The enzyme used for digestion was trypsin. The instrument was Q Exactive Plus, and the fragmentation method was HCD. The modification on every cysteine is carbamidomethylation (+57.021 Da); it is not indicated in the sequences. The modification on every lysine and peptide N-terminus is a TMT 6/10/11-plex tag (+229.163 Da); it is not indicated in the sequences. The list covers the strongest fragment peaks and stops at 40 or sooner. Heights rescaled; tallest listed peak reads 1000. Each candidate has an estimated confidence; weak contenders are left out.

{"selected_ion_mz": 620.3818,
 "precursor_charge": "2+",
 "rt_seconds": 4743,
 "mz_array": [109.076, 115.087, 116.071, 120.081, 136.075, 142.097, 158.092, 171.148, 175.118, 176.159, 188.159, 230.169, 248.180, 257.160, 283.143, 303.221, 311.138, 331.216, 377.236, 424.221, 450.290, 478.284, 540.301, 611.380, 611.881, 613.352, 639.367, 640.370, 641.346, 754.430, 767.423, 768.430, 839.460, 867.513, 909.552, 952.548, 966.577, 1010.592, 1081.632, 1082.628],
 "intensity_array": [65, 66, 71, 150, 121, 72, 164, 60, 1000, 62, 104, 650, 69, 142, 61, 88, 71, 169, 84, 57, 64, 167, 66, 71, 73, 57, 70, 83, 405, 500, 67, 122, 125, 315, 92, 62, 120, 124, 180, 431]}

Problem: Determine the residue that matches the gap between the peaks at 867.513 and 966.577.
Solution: They sit 99.064 apart, and that matches valine (V) (residue mass 99.068).

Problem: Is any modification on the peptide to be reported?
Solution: The answer is no.

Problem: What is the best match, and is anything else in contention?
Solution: TFYILVVR [confident]

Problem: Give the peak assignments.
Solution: 175.118 is y1 | 909.552 is y7 | 331.216 is b1 | 478.284 is b2 | 641.346 is b3 | 754.430 is b4 | 867.513 is b5 | 966.577 is b6 | 158.092 is y1-NH3 | 257.160 is y2-NH3 | 303.221 is a1 | 450.290 is a2 | 613.352 is a3 | 611.380 is parent-H2O²⁺ | 283.143 is FY-CO internal | 311.138 is FY internal | 424.221 is FYI internal | 120.081 is immonium F | 136.075 is immonium Y | 230.169 is whole tag | 611.881 is parent-H2O²⁺ isotope

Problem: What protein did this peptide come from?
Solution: Receptor-type tyrosine-protein phosphatase C (Ptprc, P06800), residues 505 to 512 (not unique: other genes encoding it, 1).

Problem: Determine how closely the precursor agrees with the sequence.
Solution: The error is -8.0 ppm relative to the theoretical m/z of 620.3868.